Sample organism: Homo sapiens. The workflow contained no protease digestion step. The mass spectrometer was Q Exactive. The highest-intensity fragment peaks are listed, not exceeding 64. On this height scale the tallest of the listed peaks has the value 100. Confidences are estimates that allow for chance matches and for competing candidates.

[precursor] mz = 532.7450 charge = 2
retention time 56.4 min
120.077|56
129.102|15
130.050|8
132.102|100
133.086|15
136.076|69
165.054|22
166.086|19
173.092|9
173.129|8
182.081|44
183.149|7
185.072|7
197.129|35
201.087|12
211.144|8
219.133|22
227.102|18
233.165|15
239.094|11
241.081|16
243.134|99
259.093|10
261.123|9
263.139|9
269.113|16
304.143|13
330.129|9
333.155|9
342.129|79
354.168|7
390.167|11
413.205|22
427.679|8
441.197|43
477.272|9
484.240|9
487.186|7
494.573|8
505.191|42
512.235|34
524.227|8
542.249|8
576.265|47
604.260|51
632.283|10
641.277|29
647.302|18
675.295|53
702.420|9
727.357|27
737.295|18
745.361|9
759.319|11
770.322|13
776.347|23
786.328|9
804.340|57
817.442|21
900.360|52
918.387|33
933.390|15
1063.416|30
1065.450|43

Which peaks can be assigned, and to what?
132.102	y1+
261.123	b2+
390.167	b3+
505.191	b4+
604.260	b5+
675.295	b6+
804.340	b7+
933.390	b8+
243.134	y2-H2O+
487.186	b4-H2O+
786.328	b7-H2O+
576.265	a5+
647.302	a6+
776.347	a7+
524.227	parent-NH3++
330.129	AEE internal
342.129	PED internal
441.197	PEDV internal
512.235	PEDVA internal
641.277	PEDVAE internal
136.076	imm. Y

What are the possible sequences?
YPEDVAEEL [very strong]

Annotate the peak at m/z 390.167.
The peak at m/z 390.167 is b3+: the first 3 residues (YPE), charge 1+.

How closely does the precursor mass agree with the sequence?
Taking 532.7428 as the calculated m/z, the error equals +4.2 ppm.

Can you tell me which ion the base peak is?
That's y1+ at m/z 132.102, in other words the last residue (L), charge 1+.